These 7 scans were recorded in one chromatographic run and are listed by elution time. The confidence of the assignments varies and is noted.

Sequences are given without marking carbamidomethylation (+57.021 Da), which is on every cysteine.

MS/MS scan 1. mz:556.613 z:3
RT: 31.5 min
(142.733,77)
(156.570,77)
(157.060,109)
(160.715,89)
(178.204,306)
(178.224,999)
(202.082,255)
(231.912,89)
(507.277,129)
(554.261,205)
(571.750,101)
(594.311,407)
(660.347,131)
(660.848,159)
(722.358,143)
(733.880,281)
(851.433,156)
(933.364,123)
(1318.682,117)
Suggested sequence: SNFVLHNKSHNEK(+114.04), probability 45%; else SNFVLHNK(+114.04)SHNEK, probability 40%
Positional isomers that this scan does not fully resolve.
Protein match: Zinc finger protein 460 (ZNF460, Q14592); Residues: 293-305
Annotated peaks under the best match:
mz,ion
554.26,y8++
660.35,y10++
733.88,y11++
202.08,b2
660.85,y10++ 13C

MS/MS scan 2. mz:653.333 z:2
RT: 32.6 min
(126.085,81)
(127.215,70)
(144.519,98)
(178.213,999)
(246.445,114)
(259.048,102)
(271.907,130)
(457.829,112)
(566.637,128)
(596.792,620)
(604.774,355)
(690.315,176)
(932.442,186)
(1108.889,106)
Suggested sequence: IPYK(+114.04)YEHNK, probability 90%
Formula: C60H88N16O17; Monoisotopic mass: 1304.6513 Da; Protein match: Guanine nucleotide-binding protein G(q) subunit alpha (GNAQ, P50148); Residues: 99-107
Annotated peaks:
mz,ion
690.32,y5
932.44,y6
596.79,y8++

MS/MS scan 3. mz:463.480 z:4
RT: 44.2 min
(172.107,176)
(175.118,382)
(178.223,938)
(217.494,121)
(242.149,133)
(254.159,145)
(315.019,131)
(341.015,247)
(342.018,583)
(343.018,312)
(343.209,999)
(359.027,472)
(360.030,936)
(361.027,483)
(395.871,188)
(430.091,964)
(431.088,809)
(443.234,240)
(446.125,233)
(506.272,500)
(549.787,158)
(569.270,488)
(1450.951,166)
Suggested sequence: LK(+114.04)GHTSFVNSCYPAR, probability 90%
Formula: C80H123N25O24S; Monoisotopic mass: 1849.8894 Da; Protein match: U5 small nuclear ribonucleoprotein 40 kDa protein (SNRNP40, Q96DI7); Residues: 147-161
Annotated peaks:
mz,ion
175.12,y1
343.21,y3
172.11,y3++
506.27,y4
443.23,b7++
549.79,b9++
395.87,b10+++

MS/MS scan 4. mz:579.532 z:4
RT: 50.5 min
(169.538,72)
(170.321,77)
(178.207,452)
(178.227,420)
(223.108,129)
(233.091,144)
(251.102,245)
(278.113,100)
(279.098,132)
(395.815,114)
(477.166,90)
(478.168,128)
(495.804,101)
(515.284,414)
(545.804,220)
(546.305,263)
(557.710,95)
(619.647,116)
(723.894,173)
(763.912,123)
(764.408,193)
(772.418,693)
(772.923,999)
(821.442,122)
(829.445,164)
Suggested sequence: ESYDYNPNK(+114.04)TNRPFISQK, probability 60%
Annotated peaks:
mz,ion
545.80,y9++
723.89,y11++
772.42,y12++
515.28,y12+++
829.45,y13++
763.91,y12-NH3++
477.17,b4-H2O
546.31,y9++ 13C
764.41,y12-NH3++ 13C
772.92,y12++ 13C

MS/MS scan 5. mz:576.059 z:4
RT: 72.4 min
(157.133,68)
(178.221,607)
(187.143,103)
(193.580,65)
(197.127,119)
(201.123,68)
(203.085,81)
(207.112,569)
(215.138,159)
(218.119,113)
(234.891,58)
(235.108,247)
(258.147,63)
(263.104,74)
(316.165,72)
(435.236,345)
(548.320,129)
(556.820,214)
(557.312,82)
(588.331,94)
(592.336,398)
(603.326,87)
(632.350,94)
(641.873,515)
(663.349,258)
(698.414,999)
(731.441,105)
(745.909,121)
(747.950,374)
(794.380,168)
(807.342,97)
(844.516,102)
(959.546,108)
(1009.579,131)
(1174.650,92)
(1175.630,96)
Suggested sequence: FDMAENVVIVASQK(+114.04)RPLGGR, probability 90%
Formula: C99H165N31O30S; Monoisotopic mass: 2300.2059 Da; Protein match: E3 ubiquitin-protein ligase HUWE1 (HUWE1, Q7Z6Z7); Residues: 3684-3703
Annotated peaks:
mz,ion
556.82,y9++
592.34,y10++
641.87,y11++
698.41,y12++
747.95,y13++
263.10,b2
807.34,b7
235.11,a2
203.09,internal MA
258.15,internal VAS

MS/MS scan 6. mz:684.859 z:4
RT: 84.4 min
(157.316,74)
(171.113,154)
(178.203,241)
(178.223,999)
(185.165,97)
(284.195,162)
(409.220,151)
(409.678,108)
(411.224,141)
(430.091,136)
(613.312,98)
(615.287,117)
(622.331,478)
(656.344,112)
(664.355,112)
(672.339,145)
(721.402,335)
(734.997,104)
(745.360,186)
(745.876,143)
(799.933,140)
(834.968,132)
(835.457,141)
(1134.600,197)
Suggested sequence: TKYDNLHLEDLFIGNK(+114.04)VNVFSR, probability 90%
Formula: C123H190N34O37; Monoisotopic mass: 2735.4031 Da; Protein match: Nucleoside diphosphate kinase homolog 7 (NME7, Q9Y5B8); Residues: 50-71
Annotated peaks:
mz,ion
409.22,y3
622.33,y5
721.40,y6
1134.60,y9
615.29,b10++
745.36,b12++

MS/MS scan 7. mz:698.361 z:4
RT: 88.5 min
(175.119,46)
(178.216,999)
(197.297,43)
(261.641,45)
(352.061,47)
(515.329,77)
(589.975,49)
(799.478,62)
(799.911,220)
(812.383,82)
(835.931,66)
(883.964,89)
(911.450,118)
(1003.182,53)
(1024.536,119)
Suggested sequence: GLMELHMVLPAPDTDEK(+114.04)NGLNLLR, probability 90%
Formula: C120H200N34O38S2; Monoisotopic mass: 2789.4204 Da; Protein match: Stalled ribosome sensor GCN1 (GCN1, Q92616); Residues: 1105-1128
Annotated peaks:
mz,ion
175.12,y1
515.33,y4
799.48,y7
799.91,y13++
883.96,y15++
812.38,b7
911.45,b8
1024.54,b9

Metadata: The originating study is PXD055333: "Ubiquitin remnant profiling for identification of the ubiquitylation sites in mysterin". The sample originates from Homo sapiens. Sample details: strain: HEK293T; material: cells; genotype: mysterin RING finger and ATPase mutant (H4014N/K2426A/K2775A) overexpression; extract: K-ε-GG ubiquitin remnant peptide enrichment. enzyme=trypsin. Acquired on Orbitrap Fusion Lumos with HCD.